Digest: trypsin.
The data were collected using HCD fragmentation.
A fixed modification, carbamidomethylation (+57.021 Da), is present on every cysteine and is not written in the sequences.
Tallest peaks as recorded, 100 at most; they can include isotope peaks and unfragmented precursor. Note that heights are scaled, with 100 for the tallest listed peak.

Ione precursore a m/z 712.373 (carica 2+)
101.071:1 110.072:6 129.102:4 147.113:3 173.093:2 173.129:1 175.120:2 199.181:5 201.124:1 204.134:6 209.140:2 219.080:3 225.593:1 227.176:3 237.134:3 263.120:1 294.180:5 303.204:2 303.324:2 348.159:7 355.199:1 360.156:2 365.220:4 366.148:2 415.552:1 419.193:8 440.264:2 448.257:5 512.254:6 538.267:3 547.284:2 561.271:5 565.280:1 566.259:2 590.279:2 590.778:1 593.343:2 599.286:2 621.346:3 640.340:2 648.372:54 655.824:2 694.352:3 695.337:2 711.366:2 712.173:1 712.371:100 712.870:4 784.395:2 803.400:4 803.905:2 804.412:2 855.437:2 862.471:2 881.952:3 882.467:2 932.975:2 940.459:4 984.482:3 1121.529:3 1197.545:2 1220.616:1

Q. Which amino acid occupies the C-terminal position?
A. Residue: lysine (K).

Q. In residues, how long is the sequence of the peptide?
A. Residues: 12.

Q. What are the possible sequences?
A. LLEQHYAEHVGK
Reliability: firm, 99%

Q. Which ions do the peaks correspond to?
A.
- 101.071: Q immonium
- 110.072: H immonium
- 129.102: y1-H2O
- 147.113: y1
- 199.181: a2
- 204.134: y2
- 227.176: b2
- 303.204: y3
- 440.264: y4
- 561.271: b9++
- 590.279: y10-H2O++
- 590.778: y10-H2O++ isotope
- 593.343: a5
- 599.286: y10++
- 621.346: b5
- 640.340: y6
- 655.824: y11++
- 712.371: p++
- 712.870: p++ isotope
- 784.395: b6
- 803.400: y7
- 855.437: b7
- 940.459: y8
- 984.482: b8
- 1121.529: b9
- 1197.545: y10
- 1220.616: b10

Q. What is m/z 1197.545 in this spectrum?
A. m/z 1197.545 is due to y10, that is, the last 10 residues (EQHYAEHVGK), charge 1+.

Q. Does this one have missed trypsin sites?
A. Zero.

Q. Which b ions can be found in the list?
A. b2, b5, b6, b7, b8, b9 and b10.

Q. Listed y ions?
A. y1, y2, y3, y4, y6, y7, y8, y10 and y11.